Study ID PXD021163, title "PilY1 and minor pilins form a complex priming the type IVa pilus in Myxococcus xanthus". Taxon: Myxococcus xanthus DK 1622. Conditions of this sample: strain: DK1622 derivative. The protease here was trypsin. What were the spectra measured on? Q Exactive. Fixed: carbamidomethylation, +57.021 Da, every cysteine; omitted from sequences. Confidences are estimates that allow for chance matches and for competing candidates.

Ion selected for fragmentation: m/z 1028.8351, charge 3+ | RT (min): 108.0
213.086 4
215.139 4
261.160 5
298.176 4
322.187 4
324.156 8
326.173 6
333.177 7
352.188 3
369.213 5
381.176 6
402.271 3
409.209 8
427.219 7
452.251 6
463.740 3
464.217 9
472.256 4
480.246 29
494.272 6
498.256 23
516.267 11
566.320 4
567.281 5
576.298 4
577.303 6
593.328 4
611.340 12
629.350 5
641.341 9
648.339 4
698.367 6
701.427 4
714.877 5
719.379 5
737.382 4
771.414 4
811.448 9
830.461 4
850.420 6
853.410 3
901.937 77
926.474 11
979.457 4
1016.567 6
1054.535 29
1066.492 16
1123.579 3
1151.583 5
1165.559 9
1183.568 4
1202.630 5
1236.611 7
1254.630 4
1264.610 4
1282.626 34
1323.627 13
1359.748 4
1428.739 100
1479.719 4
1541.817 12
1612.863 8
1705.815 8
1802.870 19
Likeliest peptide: ALHTAFGLDQPMPPEGVSAVSEMAALMGEK - 99%
Modified residues: none
Chemical formula: C134H214N34O43S3
Calculated mass: 3083.4766 Da
Bond coverage: 21 of 29
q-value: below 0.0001
Protein: Aspartokinase (MXAN_3466, Q1D6R0)
Location: 395-424
Observed mass: 3083.483 Da
Stretches of unproven order: A1-H3, T4-A5, P14-E15, G16-V17, S18-A19, G28-K30
Peak assignments: 901.937 is y18++; 1282.626 is b12; 1054.535 is b10; 480.246 is internal PPEGV; 1802.870 is y18; 1066.492 is y10; 1323.627 is y13; 926.474 is b9; 464.217 is y4; 811.448 is b8; 641.341 is b6; 1165.559 is y11; 324.156 is internal PPE; 1705.815 is y17; 333.177 is y3; 850.420 is y8; 381.176 is internal PPEG; 698.367 is b7; 577.303 is y5; 494.272 is b5; 567.281 is internal PPEGVS; 719.379 is y7; 1151.583 is b11; 648.339 is y6; 1479.719 is y15; 1183.568 is b23++; 979.457 is y9; 1254.630 is a12; 322.187 is b3; 576.298 is b11++; 1264.610 is b12-H2O; 853.410 is y17++; 463.740 is b9++
Another precursor seems to contribute: ETLTALPEWSVEALDGVVK (2+, m/z 1029.04): 402.271 is y4; 516.267 is b5; 629.350 is b6; 830.461 is y8; 1016.567 is y10; 1428.739 is y13; 1541.817 is y14; 1612.863 is y15